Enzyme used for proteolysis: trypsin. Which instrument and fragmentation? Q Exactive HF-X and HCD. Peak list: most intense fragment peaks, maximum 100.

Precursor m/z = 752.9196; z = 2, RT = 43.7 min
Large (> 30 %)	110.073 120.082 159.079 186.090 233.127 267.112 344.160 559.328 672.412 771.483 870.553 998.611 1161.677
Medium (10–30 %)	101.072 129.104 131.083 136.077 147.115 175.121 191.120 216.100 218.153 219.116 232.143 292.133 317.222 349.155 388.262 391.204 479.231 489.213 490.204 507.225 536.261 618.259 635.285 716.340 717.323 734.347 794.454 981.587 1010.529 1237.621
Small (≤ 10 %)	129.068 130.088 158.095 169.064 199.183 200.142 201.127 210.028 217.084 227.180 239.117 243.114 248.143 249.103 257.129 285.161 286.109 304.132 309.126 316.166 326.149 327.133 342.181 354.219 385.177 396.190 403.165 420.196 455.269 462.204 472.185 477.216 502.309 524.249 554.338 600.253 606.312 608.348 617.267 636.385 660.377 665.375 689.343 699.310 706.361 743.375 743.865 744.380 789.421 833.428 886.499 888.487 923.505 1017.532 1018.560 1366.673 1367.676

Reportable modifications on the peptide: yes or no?
None to report.

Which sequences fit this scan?
SAGQYQVVIGNAVAK
Assignment confidence: confident
Other possibilities: none in contention

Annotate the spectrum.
{"immonium Q": 101.072, "int(AG)": 129.068, "y1-H2O": 129.104, "y1-NH3": 130.088, "a2": 131.083, "immonium Y": 136.077, "y1": 147.115, "int(GQ-CO)": 158.095, "b2": 159.079, "int(GQ)": 186.090, "y2-H2O": 200.142, "y2-NH3": 201.127, "b3": 216.100, "y2": 218.153, "int(GNA)": 243.114, "int(AGQ)": 257.129, "int(IGN)": 285.161, "int(QY)": 292.133, "a4": 316.166, "y3": 317.222, "b4-H2O": 326.149, "b4-NH3": 327.133, "int(GNAV)": 342.181, "b4": 344.160, "int(GQY)": 349.155, "y4": 388.262, "int(YQV)": 391.204, "int(QYQ)": 420.196, "int(GQYQ)": 477.216, "a5": 479.231, "b5-H2O": 489.213, "b5-NH3": 490.204, "y5": 502.309, "b5": 507.225, "y6": 559.328, "b6-NH3": 618.259, "b6": 635.285, "y13-NH3(2+)": 665.375, "y7": 672.412, "b7-H2O": 716.340, "b7-NH3": 717.323, "y8": 771.483, "b8": 833.428, "y9": 870.553, "y10-NH3": 981.587, "y10": 998.611, "y11": 1161.677}
Looks chimeric with: HEGYEVETVLDGR, 2+, precursor 752.37. Ions: y1 175.121, y2 232.143, b2 267.112, y6 660.377, y7 789.421, y8 888.487, y9 1017.532, y11 1237.621, y12 1366.673